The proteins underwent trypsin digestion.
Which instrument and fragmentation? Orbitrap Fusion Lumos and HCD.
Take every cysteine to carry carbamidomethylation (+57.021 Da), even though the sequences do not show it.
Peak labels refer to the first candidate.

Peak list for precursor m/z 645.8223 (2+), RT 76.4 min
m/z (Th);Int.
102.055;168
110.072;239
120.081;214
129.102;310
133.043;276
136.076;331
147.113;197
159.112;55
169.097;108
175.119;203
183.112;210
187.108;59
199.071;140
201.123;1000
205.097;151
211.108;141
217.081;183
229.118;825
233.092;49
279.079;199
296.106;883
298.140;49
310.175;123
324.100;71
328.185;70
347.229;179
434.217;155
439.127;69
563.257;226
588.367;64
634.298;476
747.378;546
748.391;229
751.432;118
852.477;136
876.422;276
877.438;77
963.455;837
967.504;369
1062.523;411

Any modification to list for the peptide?
Nope.

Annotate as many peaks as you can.
y1 (175.119); y3 (434.217); y4 (563.257); y5 (634.298); y6 (747.378); y7 (876.422); y8 (963.455); y9 (1062.523); b2 (229.118); b3 (328.185); b2-H2O (211.108); b3-H2O (310.175); a1 (102.055); a2 (201.123); int VS-CO (159.112); int VS-H2O (169.097); int VS (187.108); int SE-H2O (199.071); int SE (217.081); imm C(cam) (133.043)

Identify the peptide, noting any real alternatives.
EVVSELAECVR
Probability correct: 99%
Probable co-eluting peptide: CYDTYQLSLK, charge 2, m/z 645.80; its peaks: y1 (147.113); b2 (324.100); y3 (347.229); b3 (439.127); y5 (588.367); y6 (751.432); y7 (852.477); y8 (967.504)